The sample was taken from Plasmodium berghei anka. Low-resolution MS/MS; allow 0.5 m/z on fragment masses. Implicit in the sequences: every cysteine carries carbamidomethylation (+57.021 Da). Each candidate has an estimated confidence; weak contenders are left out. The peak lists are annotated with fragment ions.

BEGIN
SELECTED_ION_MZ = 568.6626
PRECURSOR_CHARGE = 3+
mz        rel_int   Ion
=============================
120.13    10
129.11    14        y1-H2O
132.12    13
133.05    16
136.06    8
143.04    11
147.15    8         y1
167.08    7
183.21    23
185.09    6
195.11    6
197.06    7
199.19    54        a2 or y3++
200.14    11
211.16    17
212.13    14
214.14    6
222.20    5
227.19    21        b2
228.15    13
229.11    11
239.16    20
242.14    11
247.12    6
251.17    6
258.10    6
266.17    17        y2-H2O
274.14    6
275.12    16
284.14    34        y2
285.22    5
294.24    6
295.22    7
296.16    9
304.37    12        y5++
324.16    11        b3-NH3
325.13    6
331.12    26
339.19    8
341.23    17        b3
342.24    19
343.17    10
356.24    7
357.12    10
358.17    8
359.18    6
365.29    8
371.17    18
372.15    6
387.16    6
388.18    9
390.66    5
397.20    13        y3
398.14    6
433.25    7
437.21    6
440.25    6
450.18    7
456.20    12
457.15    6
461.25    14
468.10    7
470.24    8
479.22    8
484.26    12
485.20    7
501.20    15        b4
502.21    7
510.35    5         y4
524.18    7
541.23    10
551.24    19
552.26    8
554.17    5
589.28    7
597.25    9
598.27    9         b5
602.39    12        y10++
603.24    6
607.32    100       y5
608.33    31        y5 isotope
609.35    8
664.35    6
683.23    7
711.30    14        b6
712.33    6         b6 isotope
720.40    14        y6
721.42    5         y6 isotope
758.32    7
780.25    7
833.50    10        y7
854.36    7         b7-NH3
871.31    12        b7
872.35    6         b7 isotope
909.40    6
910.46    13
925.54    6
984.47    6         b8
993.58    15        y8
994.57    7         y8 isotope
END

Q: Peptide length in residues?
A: The peptide is 14 residues long.

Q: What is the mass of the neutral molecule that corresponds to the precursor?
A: 1702.966 Da [(m/z − 1.00728) × 3].

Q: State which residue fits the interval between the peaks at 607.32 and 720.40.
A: With a residue mass of 113.08, leucine or isoleucine (L/I) matches the gap of 113.08.

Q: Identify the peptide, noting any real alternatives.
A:
#1 IINCPICLIPLIHK - almost certain, 99%

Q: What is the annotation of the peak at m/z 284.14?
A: That's y2 at m/z 284.14, in other words the last 2 residues (HK), charge 1+.

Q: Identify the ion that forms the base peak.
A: The signal at m/z 607.32 corresponds to y5, namely the last 5 residues (PLIHK), charge 1+.